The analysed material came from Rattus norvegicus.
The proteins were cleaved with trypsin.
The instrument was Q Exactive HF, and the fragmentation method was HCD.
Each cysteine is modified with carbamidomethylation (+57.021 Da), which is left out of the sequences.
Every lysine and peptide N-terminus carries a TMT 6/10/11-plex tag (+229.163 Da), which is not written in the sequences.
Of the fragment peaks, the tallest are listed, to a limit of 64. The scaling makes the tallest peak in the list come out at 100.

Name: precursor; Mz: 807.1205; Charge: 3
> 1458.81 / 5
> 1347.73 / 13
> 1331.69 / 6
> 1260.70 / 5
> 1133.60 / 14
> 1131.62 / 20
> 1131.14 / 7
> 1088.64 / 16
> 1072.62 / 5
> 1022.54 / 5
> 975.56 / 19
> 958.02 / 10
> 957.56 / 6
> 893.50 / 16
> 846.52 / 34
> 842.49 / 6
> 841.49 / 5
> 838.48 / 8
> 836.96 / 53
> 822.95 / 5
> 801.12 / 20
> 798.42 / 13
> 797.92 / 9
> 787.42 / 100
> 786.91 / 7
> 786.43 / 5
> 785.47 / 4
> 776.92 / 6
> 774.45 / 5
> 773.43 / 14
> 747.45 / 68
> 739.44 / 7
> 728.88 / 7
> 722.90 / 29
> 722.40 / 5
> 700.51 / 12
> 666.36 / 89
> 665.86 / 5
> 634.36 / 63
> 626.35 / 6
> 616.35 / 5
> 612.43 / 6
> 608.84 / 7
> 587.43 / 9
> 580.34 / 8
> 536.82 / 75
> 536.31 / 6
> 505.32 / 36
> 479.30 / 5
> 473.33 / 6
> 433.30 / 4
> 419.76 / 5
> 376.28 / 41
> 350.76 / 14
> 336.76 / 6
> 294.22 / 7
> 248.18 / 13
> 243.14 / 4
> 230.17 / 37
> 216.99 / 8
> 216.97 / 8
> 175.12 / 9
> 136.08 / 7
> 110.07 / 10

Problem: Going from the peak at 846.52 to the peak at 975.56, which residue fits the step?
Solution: Delta = 129.04; match: glutamate (E) (residue mass 129.04).

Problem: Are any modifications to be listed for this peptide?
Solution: None.

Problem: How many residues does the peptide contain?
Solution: It contains 15 residues.

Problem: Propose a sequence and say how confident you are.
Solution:
* KLPCDSGDLEVIEEK | near certain, 99%

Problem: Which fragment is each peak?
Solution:
mz,ion
230.17,cleaved tag
243.14,int LE
294.22,b1^2+
350.76,b2^2+
376.28,y1
479.30,b4^2+
505.32,y2
536.31,y7-NH3^2+
536.82,b5^2+
580.34,b6^2+
587.43,b1
608.84,b7^2+
616.35,y3-H2O
634.36,y3
665.86,y10-NH3^2+
666.36,b8^2+
700.51,b2
722.90,b9^2+
747.45,y4
787.42,b10^2+
801.12,parent-H2O^3+
836.96,b11^2+
846.52,y5
893.50,b12^2+
957.56,y6-H2O
958.02,b13^2+
975.56,y6
1022.54,b14^2+
1072.62,b5
1088.64,y7
1260.70,y9
1347.73,y10

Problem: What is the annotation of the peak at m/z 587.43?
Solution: The m/z 587.43 peak is b1, meaning the first residue (K), charge 1+.

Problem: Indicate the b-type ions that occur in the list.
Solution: b1, b2, b4, b5, b6, b7, b8, b9, b10, b11, b12, b13 and b14.